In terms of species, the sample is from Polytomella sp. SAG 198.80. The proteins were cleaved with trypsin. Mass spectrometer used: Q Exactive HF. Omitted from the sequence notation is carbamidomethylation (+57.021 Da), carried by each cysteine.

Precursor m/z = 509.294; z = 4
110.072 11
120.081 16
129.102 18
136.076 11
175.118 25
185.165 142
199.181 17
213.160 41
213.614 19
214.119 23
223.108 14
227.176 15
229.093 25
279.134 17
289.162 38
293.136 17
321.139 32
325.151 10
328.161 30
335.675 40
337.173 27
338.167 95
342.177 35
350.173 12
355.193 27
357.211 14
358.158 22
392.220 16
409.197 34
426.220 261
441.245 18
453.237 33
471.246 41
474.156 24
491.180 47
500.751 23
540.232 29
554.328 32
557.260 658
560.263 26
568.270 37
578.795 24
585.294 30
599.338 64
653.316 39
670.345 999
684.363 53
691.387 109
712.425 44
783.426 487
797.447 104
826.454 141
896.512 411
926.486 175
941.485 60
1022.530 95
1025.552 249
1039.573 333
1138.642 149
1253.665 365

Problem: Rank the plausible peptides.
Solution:
* VLVNNLKDLELLLMHNR (0.99)

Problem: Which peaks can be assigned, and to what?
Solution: 175.118 = y(1), 289.162 = y(2), 426.220 = y(3), 213.614 = y(3)^2, 557.260 = y(4), 279.134 = y(4)^2, 670.345 = y(5), 335.675 = y(5)^2, 783.426 = y(6), 392.220 = y(6)^2, 1025.552 = y(8), 1253.665 = y(10), 691.387 = y(11)^2, 213.160 = b(2), 896.512 = b(8), 1138.642 = b(10), 409.197 = y(3)-NH3, 540.232 = y(4)-NH3, 653.316 = y(5)-NH3, 185.165 = a(2), 199.181 = int(LL-CO), 214.119 = int(VN), 227.176 = int(LL), 229.093 = int(NN), 328.161 = int(VNN), 342.177 = int(NNL), 357.211 = int(LKD), 358.158 = int(DLE), 441.245 = int(LVNN), 471.246 = int(DLEL), 110.072 = immonium H

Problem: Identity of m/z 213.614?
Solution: That's y(3)^2 at m/z 213.614, in other words the last 3 residues (HNR), charge 2+.